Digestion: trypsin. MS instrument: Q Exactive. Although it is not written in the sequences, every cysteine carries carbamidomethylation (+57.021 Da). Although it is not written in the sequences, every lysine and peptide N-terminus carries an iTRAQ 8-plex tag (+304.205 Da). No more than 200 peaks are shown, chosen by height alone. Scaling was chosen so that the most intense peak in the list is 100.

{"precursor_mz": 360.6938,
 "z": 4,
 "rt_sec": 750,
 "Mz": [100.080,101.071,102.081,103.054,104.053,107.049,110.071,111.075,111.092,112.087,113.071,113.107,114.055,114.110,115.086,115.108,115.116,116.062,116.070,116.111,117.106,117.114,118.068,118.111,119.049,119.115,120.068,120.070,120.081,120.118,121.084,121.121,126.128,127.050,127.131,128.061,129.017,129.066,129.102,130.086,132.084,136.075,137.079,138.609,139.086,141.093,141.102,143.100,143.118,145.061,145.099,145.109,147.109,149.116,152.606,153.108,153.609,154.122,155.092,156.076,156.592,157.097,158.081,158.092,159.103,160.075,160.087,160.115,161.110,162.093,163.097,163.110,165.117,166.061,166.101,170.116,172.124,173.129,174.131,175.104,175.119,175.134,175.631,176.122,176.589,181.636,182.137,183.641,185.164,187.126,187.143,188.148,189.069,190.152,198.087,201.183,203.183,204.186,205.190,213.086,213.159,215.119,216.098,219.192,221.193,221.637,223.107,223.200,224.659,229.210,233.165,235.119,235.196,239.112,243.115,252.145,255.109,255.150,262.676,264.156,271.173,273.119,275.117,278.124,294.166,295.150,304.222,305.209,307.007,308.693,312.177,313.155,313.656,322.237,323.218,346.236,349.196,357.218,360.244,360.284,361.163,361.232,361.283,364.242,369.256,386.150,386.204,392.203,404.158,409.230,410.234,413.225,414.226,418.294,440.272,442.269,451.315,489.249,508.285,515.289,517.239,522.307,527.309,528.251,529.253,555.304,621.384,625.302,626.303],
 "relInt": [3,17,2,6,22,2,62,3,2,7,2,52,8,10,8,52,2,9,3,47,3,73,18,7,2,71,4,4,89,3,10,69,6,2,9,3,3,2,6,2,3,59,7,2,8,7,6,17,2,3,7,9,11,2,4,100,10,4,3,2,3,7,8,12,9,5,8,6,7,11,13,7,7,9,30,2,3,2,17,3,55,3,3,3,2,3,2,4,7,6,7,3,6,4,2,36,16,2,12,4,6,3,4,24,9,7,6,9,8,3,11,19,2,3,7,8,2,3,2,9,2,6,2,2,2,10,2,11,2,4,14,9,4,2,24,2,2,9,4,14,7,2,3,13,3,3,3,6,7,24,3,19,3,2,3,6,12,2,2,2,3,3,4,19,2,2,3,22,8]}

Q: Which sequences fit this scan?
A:
1) LFSYPDTHR	0.95

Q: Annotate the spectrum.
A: Imm-H at 110.071, Imm-H isotope at 111.075, Imm-R-NH3 at 112.087, reporter ion at 113.107, reporter ion at 114.110, reporter ion at 115.108, reporter ion at 115.116, reporter ion at 116.111, reporter ion at 117.106, reporter ion at 117.114, reporter ion at 118.111, reporter ion at 119.115, reporter ion at 120.118, reporter ion at 121.121, Imm-Y at 136.075, Imm-Y isotope at 137.079, y2²⁺ at 156.592, y1-NH3 at 158.092, y1 at 175.119, y1 isotope at 176.122, y2-H2O at 294.166, y2-NH3 at 295.150, y2 at 312.177, y5²⁺ at 313.155, y5²⁺ isotope at 313.656, y3 at 413.225, y3 isotope at 414.226, b1 at 418.294, y4 at 528.251, y4 isotope at 529.253, y5 at 625.302, y5 isotope at 626.303

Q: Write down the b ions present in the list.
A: b1.

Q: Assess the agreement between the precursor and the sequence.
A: Referenced to the computed m/z of 360.6951, the error is -3.5 ppm.

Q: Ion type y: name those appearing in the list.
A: y1, y2, y3, y4 and y5.

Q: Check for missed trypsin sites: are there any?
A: Zero.